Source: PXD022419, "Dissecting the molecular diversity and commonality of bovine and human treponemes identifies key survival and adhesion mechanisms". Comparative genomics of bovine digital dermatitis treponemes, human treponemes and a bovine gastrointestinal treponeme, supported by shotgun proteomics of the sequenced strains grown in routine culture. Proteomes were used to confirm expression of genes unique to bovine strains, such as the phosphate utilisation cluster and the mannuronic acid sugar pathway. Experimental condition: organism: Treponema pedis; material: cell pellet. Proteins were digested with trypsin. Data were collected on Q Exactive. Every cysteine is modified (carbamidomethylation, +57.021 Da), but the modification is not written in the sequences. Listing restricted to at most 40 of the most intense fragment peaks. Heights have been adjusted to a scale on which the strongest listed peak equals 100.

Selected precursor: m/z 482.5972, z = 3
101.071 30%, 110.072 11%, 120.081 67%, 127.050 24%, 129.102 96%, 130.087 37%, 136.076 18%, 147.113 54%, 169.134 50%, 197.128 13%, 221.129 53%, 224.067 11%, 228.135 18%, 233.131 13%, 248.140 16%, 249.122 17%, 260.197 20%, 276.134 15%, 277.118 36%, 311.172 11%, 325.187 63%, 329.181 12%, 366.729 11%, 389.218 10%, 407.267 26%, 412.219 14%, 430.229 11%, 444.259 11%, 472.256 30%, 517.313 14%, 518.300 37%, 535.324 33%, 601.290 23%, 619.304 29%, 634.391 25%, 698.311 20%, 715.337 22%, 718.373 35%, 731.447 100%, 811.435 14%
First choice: KAETNGNPVQFLK (0.99)
Modifications: none | Theoretical neutral mass: 1444.7674 Da | Precursor error: +1.6 ppm | Explained intensity: 75% | Cleavages seen: 9 of 12 | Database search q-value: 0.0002
Peak assignments:
- imm Q, 101.07
- imm F, 120.08
- y1-H2O, 129.10
- y1-NH3, 130.09
- y1, 147.11
- internal PV-CO, 169.13
- internal PV, 197.13
- internal VQ, 228.14
- internal QF-CO, 248.14
- y2, 260.20
- internal QF, 276.13
- b3-H2O, 311.17
- internal PVQ, 325.19
- b3, 329.18
- internal QFL, 389.22
- y3, 407.27
- b4-H2O, 412.22
- b4, 430.23
- internal PVQF, 472.26
- y4-H2O, 517.31
- y4-NH3, 518.30
- y4, 535.32
- b6, 601.29
- y5, 634.39
- b7-NH3, 698.31
- b7, 715.34
- y6, 731.45